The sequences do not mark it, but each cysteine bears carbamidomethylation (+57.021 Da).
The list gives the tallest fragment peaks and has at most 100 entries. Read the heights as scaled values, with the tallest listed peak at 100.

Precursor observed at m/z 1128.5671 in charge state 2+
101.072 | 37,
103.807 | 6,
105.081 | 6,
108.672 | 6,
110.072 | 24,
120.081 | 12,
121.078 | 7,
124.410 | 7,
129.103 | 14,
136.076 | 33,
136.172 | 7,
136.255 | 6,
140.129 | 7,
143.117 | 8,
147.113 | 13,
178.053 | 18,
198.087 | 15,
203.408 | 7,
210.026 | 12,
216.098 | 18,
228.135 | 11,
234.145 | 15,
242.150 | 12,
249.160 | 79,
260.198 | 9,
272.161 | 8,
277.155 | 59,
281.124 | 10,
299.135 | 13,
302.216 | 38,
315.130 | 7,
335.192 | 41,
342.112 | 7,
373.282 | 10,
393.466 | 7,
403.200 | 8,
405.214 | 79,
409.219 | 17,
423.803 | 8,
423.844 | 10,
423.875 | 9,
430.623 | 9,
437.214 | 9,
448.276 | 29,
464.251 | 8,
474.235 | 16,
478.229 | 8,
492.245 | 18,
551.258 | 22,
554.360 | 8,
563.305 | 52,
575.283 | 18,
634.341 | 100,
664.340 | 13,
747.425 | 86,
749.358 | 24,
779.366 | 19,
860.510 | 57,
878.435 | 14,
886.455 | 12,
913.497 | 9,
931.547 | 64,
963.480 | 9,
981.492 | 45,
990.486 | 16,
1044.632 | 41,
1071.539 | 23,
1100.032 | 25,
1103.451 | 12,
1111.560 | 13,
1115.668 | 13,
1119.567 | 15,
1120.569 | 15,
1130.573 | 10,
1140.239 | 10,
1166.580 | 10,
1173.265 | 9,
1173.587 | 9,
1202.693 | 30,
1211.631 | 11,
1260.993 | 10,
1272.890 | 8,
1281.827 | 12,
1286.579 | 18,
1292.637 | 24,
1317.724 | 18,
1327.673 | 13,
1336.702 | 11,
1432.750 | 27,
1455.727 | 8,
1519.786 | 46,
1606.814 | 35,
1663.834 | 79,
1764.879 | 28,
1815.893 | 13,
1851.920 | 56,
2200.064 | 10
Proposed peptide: YIQSTGSSDDSALALLADITSK
How sure: 99%
Elemental formula: C96H158N24O38; Calculated mass: 2255.1169 Da; Matched intensity: 64%; Backbone bonds with an ion: 20 of 21; Observed mass: 2255.120 Da; Stretches of unproven order: Y1-I2
Matched peaks:
- 634.341: y6+
- 747.425: y7+
- 405.214: b3+
- 249.160: a2+
- 1663.834: y17+
- 931.547: y9+
- 277.155: b2+
- 860.510: y8+
- 1851.920: y19+
- 563.305: y5+
- 1519.786: y15+
- 981.492: y20-H2O++
- 1044.632: y10+
- 335.192: y3+
- 101.072: imm Q
- 1606.814: y16+
- 136.076: imm Y
- 1202.693: y12+
- 448.276: y4+
- 1764.879: y18+
- 1432.750: y14+
- 492.245: b4+
- 216.098: QS internal
- 575.283: b5-H2O+
- 1317.724: y13+
- 990.486: y20++
- 474.235: b4-H2O+
- 198.087: QS-H2O internal
- 234.145: y2+
- 1119.567: precursor-H2O++
- 129.103: y1-H2O+
- 147.113: y1+
- 1115.668: y11+
- 242.150: IQ internal
- 272.161: SAL internal
- 464.251: a4+

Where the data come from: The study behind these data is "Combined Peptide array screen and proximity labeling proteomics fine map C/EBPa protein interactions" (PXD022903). Sampled organism(s): Homo sapiens. Experimental condition: strain: NB4; material: cells; extract: neutravidin pulldown of biotinylated proteins; method: BioID, label-free DDA, Q Exactive HF-X. Digestion of the proteins employed trypsin. Note that fragmentation was by HCD.